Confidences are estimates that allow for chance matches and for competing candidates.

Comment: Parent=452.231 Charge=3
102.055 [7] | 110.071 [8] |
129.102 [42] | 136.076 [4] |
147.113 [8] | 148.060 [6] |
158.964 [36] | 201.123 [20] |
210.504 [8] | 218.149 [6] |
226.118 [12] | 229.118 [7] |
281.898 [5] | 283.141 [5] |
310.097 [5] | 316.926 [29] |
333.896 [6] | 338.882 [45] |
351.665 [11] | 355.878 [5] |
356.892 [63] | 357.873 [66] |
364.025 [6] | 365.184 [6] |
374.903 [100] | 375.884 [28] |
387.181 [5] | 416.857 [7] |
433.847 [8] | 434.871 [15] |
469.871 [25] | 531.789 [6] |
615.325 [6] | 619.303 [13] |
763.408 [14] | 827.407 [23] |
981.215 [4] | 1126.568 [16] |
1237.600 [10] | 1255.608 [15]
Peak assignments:
* 147.113 = y1 +K
* 218.149 = y2 +A
* 365.184 = y3 +M[Oxidation]
* 615.325 = y5 +HI
* 827.407 = y7 +PD
* 1126.568 = y10 +GNK
* 1255.608 = y11 +E
* 229.118 = b2 +VE
* 129.102 = y1-H2O
* 763.408 = y7-CH4SO
* 1237.600 = y11-H2O
* 619.303 = y11-H2O^2
* 201.123 = a2
* 102.055 = E immonium
* 110.071 = H immonium
Top hit: VEGNKPDHIM[Oxidation]AK
Confidence in the match: almost certain
Modified residues: oxidation on M10; Elemental formula: C57H95N17O19S; Monoisotopic mass: 1353.6711 Da; Explained intensity: 28%; Bonds covered: 7 of 11; From protein: 3-isopropylmalate dehydratase large subunit (leuC2, A0A060HQ52); Protein positions: 219-230; Precursor neutral mass: 1353.671 Da; Order taken from the database: G3-K5, P6-D7, H8-I9

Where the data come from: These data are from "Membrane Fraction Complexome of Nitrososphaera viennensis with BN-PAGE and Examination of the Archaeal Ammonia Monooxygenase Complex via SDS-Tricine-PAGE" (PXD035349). The sample was obtained from Nitrososphaera viennensis EN76. Conditions of this sample: strain: EN76; material: membrane fraction; medium: freshwater medium with ammonium chloride and pyruvate; setting: continuous bioreactor culture; extract: n-dodecyl-beta-D-maltoside solubilised membrane proteins, gel bands. The protease here was trypsin. Tandem mass spectra were obtained on Q Exactive HF. These are deconvoluted peaks, so an ion of higher charge, the precursor included, can appear at its 1+ m/z.